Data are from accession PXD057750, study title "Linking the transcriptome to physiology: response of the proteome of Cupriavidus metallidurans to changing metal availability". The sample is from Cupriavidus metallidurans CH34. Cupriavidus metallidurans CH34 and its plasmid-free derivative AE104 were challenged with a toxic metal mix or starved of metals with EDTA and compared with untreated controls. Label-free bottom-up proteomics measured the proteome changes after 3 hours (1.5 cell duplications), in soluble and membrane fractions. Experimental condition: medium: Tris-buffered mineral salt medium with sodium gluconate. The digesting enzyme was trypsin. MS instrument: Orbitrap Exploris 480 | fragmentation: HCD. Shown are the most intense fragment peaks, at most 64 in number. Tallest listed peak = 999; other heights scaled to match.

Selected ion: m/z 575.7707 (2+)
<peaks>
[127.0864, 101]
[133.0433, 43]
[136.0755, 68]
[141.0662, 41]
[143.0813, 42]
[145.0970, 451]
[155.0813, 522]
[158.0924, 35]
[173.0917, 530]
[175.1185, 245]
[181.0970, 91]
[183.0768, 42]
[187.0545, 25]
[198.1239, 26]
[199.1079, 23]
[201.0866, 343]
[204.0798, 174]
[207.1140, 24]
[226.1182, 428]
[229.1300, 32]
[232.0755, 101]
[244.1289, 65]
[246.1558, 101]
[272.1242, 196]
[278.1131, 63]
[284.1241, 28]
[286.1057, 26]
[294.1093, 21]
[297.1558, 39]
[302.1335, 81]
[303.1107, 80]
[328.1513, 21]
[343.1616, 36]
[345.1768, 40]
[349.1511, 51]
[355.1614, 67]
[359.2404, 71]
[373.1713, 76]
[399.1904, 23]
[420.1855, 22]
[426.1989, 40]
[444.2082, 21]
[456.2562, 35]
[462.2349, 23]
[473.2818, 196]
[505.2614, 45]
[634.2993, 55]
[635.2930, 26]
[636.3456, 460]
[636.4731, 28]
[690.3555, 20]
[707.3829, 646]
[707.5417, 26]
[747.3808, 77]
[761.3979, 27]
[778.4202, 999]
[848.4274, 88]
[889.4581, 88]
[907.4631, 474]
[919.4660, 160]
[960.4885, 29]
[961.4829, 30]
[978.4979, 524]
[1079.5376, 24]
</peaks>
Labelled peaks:
y1	175.1185
y4	505.2614
y5	634.2993
y6	747.3808
y7	848.4274
y8	919.4660
b2	232.0755
b3	303.1107
y1-17	158.0924
a1	133.0433
a2	204.0798
Sequence: C(cam)AATLEAMQR
Reliability: 0.90
Mods: carbamidomethylation on C1; Mass error: -0.2 ppm; Matched intensity: 13%; Cleavages seen: 6 of 9; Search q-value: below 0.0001; Precursor neutral mass: 1149.527 Da
Probably co-isolated: ATAEAAYNIAR, charge 2, m/z 575.80; its peaks: b2 173.0917, b3 244.1289, y2 246.1558, y3 359.2404, b4 373.1713, b5 444.2082, y4 473.2818, y5 636.3456, y6 707.3829, y7 778.4202, y8 907.4631, y9 978.4979